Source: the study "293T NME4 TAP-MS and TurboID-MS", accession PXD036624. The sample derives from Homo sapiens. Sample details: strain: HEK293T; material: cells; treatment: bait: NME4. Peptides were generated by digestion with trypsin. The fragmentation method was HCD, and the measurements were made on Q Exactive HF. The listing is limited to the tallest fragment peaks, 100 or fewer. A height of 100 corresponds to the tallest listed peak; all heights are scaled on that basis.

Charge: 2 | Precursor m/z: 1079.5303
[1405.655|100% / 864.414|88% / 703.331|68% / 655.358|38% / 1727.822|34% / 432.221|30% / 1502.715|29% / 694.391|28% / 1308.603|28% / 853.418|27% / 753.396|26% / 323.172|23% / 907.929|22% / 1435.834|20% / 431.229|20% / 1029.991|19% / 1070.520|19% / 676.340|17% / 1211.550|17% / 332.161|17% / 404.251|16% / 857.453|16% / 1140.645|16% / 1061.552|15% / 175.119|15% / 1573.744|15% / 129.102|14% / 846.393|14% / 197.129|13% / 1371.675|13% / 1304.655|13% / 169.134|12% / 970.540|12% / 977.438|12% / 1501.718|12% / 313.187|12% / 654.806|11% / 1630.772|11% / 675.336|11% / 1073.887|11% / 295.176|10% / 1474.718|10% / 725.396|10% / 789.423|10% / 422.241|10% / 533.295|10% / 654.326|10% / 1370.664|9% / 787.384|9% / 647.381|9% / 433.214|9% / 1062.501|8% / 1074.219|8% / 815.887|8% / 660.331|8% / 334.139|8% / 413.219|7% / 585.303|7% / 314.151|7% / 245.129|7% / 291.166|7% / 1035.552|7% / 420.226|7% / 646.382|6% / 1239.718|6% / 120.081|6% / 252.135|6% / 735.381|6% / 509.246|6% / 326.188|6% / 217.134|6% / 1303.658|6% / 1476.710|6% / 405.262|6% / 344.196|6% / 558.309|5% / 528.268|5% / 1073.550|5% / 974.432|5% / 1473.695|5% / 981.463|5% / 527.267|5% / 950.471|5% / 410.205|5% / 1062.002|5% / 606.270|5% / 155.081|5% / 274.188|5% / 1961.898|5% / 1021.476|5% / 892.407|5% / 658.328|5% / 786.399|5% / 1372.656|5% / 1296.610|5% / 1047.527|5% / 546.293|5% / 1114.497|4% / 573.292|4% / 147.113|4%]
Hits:
1. VPFSPGPAPPPHMGELDQER - 90%
Share of listed intensity explained: 56%
Species: Homo sapiens
Peak identities: 175.119: y1, 432.221: y3, 660.331: y5, 846.393: y7, 977.438: y8, 1114.497: y9, 1211.550: y10, 1308.603: y11, 654.806: y11²⁺, 1405.655: y12, 703.331: y12²⁺, 1573.744: y14, 1630.772: y15, 815.887: y15²⁺, 1727.822: y16, 864.414: y16²⁺, 907.929: y17²⁺, 981.463: y18²⁺, 1029.991: y19²⁺, 197.129: b2, 344.196: b3, 431.229: b4, 585.303: b6, 753.396: b8, 1021.476: y19-NH3²⁺, 326.188: b3-H2O, 413.219: b4-H2O, 735.381: b8-H2O, 676.340: b14-H2O²⁺, 169.134: a2, 725.396: a8, 1070.520: parent-H2O²⁺, 155.081: internal-PG, 217.134: internal-PF-CO, 245.129: internal-PF, 252.135: internal-PGP, 314.151: internal-PFS-H2O, 323.172: internal-PGPA, 332.161: internal-PFS, 420.226: internal-PGPAP, 120.081: imm. F